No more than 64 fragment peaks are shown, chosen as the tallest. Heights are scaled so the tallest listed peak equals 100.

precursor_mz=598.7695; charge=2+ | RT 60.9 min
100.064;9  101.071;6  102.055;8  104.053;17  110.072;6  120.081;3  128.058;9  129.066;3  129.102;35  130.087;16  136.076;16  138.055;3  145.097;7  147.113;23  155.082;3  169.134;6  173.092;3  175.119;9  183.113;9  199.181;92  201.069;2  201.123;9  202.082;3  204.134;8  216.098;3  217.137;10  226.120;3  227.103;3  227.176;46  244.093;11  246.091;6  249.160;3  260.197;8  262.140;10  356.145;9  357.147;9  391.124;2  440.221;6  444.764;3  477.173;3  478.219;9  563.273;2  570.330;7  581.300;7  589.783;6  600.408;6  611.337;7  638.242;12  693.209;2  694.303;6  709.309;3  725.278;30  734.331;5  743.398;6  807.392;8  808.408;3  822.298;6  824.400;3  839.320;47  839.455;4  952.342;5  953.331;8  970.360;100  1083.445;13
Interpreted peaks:
147.113  y1
262.140  y2
478.219  y4
638.242  y5
725.278  y6
839.320  y7
970.360  y8
1083.445  y9
227.176  b2
129.102  y1-H2O
130.087  y1-NH3
822.298  y7-NH3
952.342  y8-H2O
953.331  y8-NH3
477.173  y8-NH3^2
199.181  a2
202.082  NS internal
246.091  MN internal
102.055  Imm-E
104.053  Imm-M
Call: LLMNSC(cam)SEDK
Estimated probability: 0.99
Also possible: -
Mods: carbamidomethylation on C6
Calculated monoisotopic mass: 1195.5213 Da
Bond coverage: 8 of 9
Protein's organism: Homo sapiens
Residues whose order the peaks leave open: S7-E8

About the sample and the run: Source organism: Homo sapiens. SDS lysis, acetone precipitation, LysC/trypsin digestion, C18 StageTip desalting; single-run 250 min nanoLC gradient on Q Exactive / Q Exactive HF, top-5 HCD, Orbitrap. Sample details: material: cell line; strain: IOSE7675. Enzyme used for proteolysis: trypsin. The peptide ions were fragmented by HCD.